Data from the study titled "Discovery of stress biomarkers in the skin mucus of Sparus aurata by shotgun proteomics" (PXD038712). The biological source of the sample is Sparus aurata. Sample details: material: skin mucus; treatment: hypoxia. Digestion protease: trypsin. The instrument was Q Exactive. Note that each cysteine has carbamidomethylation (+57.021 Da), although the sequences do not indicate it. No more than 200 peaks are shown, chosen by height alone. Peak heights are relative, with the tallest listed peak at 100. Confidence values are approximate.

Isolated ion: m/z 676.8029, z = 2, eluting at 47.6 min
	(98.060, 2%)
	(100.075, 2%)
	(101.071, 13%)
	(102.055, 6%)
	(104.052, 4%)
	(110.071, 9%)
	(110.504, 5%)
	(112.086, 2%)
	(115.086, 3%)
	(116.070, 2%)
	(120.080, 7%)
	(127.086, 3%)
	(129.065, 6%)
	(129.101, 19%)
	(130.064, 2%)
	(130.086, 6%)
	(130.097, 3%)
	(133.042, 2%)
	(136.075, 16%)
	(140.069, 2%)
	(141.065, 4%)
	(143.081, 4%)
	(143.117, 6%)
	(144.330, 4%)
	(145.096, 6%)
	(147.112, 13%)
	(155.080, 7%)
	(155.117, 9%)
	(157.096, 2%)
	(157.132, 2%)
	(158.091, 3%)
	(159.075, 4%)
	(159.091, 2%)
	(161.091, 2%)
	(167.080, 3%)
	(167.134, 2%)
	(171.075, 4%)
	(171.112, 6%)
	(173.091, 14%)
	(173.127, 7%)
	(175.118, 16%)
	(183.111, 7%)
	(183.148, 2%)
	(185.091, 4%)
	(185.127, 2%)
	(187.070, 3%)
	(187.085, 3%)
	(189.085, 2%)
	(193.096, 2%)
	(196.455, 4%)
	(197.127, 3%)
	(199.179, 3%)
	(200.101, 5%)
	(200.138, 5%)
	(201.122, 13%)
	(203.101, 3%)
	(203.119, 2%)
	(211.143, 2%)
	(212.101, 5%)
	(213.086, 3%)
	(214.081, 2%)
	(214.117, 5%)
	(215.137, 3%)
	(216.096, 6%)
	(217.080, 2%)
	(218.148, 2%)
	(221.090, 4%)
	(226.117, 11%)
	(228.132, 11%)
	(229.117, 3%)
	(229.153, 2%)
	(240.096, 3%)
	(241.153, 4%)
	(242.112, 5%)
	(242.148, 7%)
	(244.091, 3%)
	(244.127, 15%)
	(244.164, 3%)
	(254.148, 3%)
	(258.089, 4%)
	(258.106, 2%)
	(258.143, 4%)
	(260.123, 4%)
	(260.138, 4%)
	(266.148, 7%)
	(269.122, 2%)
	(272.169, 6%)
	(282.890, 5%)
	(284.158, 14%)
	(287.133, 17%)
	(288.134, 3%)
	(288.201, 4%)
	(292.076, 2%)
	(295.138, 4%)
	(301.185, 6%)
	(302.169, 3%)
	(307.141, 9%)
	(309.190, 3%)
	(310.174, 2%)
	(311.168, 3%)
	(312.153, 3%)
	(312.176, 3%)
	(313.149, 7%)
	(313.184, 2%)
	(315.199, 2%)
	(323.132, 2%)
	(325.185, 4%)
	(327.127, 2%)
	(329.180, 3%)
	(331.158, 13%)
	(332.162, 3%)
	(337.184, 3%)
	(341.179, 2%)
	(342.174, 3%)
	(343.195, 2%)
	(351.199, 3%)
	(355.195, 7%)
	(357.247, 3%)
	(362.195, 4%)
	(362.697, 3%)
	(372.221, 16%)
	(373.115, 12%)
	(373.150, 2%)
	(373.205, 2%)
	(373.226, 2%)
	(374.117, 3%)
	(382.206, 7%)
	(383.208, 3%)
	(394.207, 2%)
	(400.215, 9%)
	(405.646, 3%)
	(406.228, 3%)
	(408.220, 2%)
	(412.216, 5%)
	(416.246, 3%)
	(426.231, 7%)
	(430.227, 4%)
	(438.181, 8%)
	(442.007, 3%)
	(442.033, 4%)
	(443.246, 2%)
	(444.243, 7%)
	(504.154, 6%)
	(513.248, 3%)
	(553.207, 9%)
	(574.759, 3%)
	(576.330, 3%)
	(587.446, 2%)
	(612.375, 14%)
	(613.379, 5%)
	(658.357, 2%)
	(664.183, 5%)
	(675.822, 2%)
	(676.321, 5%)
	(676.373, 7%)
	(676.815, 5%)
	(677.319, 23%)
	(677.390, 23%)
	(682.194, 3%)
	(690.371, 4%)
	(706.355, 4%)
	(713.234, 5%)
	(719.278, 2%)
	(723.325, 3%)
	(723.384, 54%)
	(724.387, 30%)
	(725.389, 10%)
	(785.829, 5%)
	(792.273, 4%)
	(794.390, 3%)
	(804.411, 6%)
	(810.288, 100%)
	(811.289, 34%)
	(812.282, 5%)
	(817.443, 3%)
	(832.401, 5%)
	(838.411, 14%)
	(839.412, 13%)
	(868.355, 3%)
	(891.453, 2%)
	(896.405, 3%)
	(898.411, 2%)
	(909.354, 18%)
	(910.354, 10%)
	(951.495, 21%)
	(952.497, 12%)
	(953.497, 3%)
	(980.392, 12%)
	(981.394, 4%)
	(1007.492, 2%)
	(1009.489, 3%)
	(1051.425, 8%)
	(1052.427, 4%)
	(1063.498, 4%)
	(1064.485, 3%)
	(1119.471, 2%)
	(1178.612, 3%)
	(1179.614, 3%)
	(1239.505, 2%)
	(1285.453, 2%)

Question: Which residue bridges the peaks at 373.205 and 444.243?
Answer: Here the gap is 71.038, a match for alanine (A) with its residue mass of 71.037.

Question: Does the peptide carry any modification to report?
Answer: Negative.

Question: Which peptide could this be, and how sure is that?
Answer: LSTAAVPCDMCK
Assignment confidence: secure

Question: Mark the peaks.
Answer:
- 147.11: y1
- 307.14: y2
- 438.18: y3
- 553.21: y4
- 713.23: y5
- 810.29: y6
- 405.65: y6^2
- 909.35: y7
- 980.39: y8
- 1051.43: y9
- 1239.51: y11
- 201.12: b2
- 302.17: b3
- 373.21: b4
- 444.24: b5
- 129.10: y1-H2O
- 130.09: y1-NH3
- 792.27: y6-H2O
- 183.11: b2-H2O
- 284.16: b3-H2O
- 355.20: b4-H2O
- 426.23: b5-H2O
- 173.13: a2
- 416.25: a5
- 226.12: TAA-H2O internal
- 242.11: STA-H2O internal
- 242.15: AAV internal
- 244.13: TAA internal
- 260.12: STA internal
- 331.16: STAA internal
- 343.20: TAAV internal
- 373.12: PCD internal
- 504.15: PCDM internal
- 664.18: PCDMC internal
- 104.05: immonium M
- 133.04: immonium C(cam)
- 332.16: STAA internal+i
- 811.29: y6+i
- 910.35: y7+i
- 981.39: y8+i
- 1052.43: y9+i
Apparently also in the isolation window: ATGGIIDPINSHR, 2+, precursor 675.86. Ions: b2 173.09, y1 175.12, b4 287.13, y2 312.18, b5 400.22, y4 513.25, y6 723.38, y7 838.41, y8 951.50, b10 952.50, y11 1178.61